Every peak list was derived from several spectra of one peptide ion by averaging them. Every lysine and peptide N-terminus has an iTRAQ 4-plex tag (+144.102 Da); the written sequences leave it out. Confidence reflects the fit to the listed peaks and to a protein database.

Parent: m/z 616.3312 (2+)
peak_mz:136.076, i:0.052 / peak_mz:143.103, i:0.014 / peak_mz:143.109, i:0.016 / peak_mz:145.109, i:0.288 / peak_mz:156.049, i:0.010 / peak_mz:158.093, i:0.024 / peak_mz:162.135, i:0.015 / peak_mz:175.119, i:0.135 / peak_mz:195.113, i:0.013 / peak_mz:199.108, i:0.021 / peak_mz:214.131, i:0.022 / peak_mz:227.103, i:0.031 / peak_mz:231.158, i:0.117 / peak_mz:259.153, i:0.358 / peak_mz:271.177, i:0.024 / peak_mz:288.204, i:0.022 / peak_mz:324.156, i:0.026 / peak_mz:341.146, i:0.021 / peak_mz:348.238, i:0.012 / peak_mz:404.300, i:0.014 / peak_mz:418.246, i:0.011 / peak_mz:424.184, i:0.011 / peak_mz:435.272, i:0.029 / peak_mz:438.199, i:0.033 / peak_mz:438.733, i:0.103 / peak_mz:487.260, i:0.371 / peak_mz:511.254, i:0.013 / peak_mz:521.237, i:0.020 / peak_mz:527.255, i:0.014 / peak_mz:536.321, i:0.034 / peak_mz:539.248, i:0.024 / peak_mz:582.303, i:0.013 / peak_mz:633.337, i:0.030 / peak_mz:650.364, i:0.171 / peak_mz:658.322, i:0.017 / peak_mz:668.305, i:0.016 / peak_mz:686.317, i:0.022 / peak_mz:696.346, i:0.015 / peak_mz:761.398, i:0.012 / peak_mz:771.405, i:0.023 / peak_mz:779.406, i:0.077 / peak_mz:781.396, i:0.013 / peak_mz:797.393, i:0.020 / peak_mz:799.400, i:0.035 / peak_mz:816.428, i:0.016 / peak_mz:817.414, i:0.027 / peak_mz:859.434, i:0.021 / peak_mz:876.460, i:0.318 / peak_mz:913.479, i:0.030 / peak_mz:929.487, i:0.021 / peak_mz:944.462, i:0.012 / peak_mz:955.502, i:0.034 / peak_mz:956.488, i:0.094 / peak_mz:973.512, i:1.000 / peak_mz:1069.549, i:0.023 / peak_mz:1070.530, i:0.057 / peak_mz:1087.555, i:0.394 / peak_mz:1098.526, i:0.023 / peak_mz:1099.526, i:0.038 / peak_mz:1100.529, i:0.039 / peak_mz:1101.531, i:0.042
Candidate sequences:
#1 NPPENTFLR, probability 99%
Modified residues: only the fixed ones
Chemical formula: C52[13C]3H86N15[15N]O16
Intensity explained: 77%
Cleavages seen: 8 of 8
Residues whose order the peaks leave open: none
Peaks accounted for: 175.119 = y1; 288.204 = y2; 435.272 = y3; 536.321 = y4; 650.364 = y5; 779.406 = y6; 876.460 = y7; 438.733 = y7++; 973.512 = y8; 487.260 = y8++; 259.153 = b1; 582.303 = b4; 696.346 = b5; 797.393 = b6; 944.462 = b7; 158.093 = y1-NH3; 271.177 = y2-NH3; 418.246 = y3-NH3; 633.337 = y5-NH3; 761.398 = y6-H2O; 859.434 = y7-NH3; 955.502 = y8-H2O; 956.488 = y8-NH3; 231.158 = a1; 195.113 = PP internal; 199.108 = PE-CO internal; 227.103 = PE internal; 324.156 = PPE internal; 341.146 = PEN internal; 438.199 = PPEN internal; 539.248 = PPENT internal; 686.317 = PPENTF internal; 145.109 = cleaved tag

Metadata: Derived from Plasmodium falciparum. Which fragmentation method? HCD.